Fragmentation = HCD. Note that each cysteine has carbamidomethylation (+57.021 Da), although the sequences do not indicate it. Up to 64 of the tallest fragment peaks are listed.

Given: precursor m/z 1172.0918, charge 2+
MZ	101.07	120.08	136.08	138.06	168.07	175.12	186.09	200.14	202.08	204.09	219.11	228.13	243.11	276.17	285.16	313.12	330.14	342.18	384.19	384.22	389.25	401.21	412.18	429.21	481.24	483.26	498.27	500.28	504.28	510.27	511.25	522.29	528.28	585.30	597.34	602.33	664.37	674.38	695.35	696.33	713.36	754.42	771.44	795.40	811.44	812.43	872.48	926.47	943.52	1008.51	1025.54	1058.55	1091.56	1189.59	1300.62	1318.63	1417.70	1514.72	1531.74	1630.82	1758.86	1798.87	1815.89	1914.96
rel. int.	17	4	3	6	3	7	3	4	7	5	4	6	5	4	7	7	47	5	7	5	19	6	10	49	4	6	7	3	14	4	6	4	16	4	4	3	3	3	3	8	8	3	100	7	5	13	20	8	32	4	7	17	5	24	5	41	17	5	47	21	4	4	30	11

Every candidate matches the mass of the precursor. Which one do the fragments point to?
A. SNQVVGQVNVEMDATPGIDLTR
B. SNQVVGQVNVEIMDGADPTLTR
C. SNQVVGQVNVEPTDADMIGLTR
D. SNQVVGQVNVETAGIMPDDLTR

Option A. The counts of b and y ions that match are 26 for A, 20 for B, 20 for C and 21 for D.

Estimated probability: 0.99
What each peak is: 101.07: imm. Q; 175.12: y1; 186.09: int. GQ; 200.14: int. QV-CO; 202.08: b2; 228.13: int. QV; 243.11: int. NQ; 276.17: y2; 285.16: int. VGQ; 313.12: b3-NH3; 330.14: b3; 342.18: int. NQV; 384.22: int. QVVG; 389.25: y3; 401.21: a4; 412.18: b4-NH3; 429.21: b4; 500.28: a5; 504.28: y4; 510.27: b5-H2O; 511.25: b5-NH3; 528.28: b5; 585.30: b6; 674.38: y6; 695.35: b7-H2O; 696.33: b7-NH3; 713.36: b7; 754.42: y7-NH3; 771.44: y7; 795.40: b8-NH3; 812.43: b8; 872.48: y8; 926.47: b9; 943.52: y9; 1008.51: b10-NH3; 1025.54: b10; 1058.55: y10; 1189.59: y11; 1300.62: y12-H2O; 1318.63: y12; 1417.70: y13; 1514.72: y14-NH3; 1531.74: y14; 1630.82: y15; 1758.86: y16; 1798.87: y17-NH3; 1815.89: y17; 1914.96: y18